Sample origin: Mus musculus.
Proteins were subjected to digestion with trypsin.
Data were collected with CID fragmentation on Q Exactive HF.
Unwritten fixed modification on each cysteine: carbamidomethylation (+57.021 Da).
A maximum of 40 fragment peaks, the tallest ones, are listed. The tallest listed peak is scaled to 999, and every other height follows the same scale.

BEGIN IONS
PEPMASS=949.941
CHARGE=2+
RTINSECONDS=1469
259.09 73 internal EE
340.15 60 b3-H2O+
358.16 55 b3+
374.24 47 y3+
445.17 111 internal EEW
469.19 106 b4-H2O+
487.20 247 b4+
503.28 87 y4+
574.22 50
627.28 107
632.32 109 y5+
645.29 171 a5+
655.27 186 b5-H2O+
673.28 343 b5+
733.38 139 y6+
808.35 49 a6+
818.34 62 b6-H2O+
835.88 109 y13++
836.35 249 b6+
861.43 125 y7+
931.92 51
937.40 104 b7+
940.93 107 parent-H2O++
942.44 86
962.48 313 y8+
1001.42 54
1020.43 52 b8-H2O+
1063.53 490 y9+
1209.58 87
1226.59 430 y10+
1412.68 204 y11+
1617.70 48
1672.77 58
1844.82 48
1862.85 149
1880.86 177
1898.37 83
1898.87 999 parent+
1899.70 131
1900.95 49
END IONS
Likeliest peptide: EVEEWYTTQTEELNK (99%)
PTMs: none; Chemical formula: C83H123N19O32; Monoisotopic mass: 1897.8582 Da; Bond coverage: 11 of 14; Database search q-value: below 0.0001; Protein's organism: Mus musculus; Neutral mass: 1897.867 Da; Residues whose order the peaks leave open: E1-V2, L13-K15